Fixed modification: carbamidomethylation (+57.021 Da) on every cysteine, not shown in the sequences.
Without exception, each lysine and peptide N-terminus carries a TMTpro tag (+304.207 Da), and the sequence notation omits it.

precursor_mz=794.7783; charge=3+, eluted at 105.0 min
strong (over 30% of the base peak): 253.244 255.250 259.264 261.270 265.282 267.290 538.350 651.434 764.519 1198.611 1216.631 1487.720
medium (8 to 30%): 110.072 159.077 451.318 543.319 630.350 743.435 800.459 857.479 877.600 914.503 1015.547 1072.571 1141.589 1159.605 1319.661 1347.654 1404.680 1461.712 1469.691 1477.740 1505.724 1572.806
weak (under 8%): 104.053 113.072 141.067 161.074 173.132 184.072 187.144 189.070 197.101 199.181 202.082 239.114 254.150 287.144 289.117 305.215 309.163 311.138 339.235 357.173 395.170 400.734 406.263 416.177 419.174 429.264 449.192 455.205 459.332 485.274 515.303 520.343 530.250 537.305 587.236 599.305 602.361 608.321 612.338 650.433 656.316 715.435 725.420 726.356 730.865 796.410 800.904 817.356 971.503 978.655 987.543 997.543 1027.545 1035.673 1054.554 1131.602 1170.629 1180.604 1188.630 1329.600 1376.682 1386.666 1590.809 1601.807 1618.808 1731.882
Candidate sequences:
  THSLGGGTGSGMGTLLISK (secure)
Monoisotopic mass: 2381.3234 Da | Precursor mass error: -4.3 ppm | Bond coverage: 18 of 18 | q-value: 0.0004 | Termini: one end was not made by the enzyme | Order taken from the database: none
Assigned peaks: 451.318 -> y1 | 538.350 -> y2 | 651.434 -> y3 | 764.519 -> y4 | 877.600 -> y5 | 978.655 -> y6 | 1035.673 -> y7 | 406.263 -> b1 | 543.319 -> b2 | 630.350 -> b3 | 743.435 -> b4 | 800.459 -> b5 | 400.734 -> b5 2+ | 857.479 -> b6 | 914.503 -> b7 | 1015.547 -> b8 | 1072.571 -> b9 | 1159.605 -> b10 | 1216.631 -> b11 | 1347.654 -> b12 | 1404.680 -> b13 | 1505.724 -> b14 | 1618.808 -> b15 | 1731.882 -> b16 | 520.343 -> y2-H2O | 612.338 -> b3-H2O | 725.420 -> b4-H2O | 997.543 -> b8-H2O | 1054.554 -> b9-H2O | 1141.589 -> b10-H2O | 1198.611 -> b11-H2O | 1386.666 -> b13-H2O | 1487.720 -> b14-H2O | 800.904 -> b15-H2O 2+ | 602.361 -> a3 | 1131.602 -> a10 | 1188.630 -> a11 | 1319.661 -> a12 | 1376.682 -> a13 | 1477.740 -> a14 | 1590.809 -> a15 | 141.067 -> int GT-H2O | 159.077 -> int GT | 161.074 -> int GM-CO | 184.072 -> int GSG-H2O | 189.070 -> int GM | 202.082 -> int GSG | 104.053 -> immonium M | 110.072 -> immonium H | 305.215 -> cleaved tag

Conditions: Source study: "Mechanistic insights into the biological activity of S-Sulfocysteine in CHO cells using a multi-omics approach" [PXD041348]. Sample species: Cricetulus griseus. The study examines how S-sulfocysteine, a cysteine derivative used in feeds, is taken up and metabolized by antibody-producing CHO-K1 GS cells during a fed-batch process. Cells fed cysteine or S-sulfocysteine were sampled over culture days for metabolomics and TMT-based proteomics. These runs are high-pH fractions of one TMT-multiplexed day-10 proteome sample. Peptides were generated by digestion with trypsin. Acquisition instrument: timsTOF Pro.